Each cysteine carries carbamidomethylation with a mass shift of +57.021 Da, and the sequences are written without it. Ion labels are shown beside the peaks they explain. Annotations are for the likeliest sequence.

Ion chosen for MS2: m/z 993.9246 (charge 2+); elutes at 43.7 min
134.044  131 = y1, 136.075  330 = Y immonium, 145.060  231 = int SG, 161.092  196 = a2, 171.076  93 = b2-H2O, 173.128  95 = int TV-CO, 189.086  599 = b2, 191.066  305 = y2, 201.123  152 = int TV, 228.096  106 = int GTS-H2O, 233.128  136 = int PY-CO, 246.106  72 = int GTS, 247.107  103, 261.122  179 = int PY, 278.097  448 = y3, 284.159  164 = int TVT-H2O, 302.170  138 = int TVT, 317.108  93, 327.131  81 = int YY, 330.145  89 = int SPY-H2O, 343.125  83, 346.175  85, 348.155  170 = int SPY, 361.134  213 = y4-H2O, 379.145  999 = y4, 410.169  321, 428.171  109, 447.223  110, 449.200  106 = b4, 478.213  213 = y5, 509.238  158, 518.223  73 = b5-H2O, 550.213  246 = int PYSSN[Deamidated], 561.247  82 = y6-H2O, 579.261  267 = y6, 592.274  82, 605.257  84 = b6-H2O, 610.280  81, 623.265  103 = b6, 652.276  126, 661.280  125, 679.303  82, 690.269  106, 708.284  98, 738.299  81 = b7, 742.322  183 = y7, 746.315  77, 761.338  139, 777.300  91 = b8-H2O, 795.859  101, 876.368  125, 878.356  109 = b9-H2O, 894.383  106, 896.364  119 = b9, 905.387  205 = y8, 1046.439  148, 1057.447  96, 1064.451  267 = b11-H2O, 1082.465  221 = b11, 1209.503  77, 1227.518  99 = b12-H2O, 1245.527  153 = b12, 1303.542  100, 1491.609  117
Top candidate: TSPYSSN[Deamidated]GTSVYYTVTSGD
Assignment confidence: confident
Molecular formula: C85H123N19O36
Precursor mass error: -1.6 ppm
Share of listed intensity explained: 73%
Source protein: Protein phosphatase 1 regulatory inhibitor subunit 16B (PPP1R16B, Q96T49)
Protein positions: 525-543
Organism: Homo sapiens
Neutral mass: 1985.835 Da

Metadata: Sample origin: Homo sapiens. Frag. method: HCD.